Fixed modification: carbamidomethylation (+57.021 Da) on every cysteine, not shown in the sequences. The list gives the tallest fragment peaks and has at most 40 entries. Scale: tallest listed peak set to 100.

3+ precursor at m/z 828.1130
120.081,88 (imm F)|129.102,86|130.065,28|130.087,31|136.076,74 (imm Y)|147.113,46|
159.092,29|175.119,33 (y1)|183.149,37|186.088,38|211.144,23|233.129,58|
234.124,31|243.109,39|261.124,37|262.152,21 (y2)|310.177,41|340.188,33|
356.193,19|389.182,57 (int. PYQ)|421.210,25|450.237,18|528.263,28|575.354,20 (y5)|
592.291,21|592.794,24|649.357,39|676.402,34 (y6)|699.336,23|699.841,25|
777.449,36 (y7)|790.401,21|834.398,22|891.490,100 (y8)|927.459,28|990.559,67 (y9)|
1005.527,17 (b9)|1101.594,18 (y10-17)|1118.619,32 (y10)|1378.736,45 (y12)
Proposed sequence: GKETIVFTEVPYQVNTTTLVSR
Reliability: 0.90
Modifications: none
Precursor mass error: +2.3 ppm
Matched intensity: 43%
Cleavages seen: 10 of 21
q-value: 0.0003
From protein: DNA gyrase subunit A (gyrA, Q73QZ8)
Protein's organism: Treponema denticola
Observed mass: 2481.317 Da
Residues the ladder does not order: G1-E9, P11-Y12, T18-V20

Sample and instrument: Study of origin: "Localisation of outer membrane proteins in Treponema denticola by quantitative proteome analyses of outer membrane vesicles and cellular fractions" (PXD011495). Sample: Treponema denticola ATCC 35405. The proteins had been digested by trypsin. The instrument was Q Exactive, and the fragmentation method was HCD.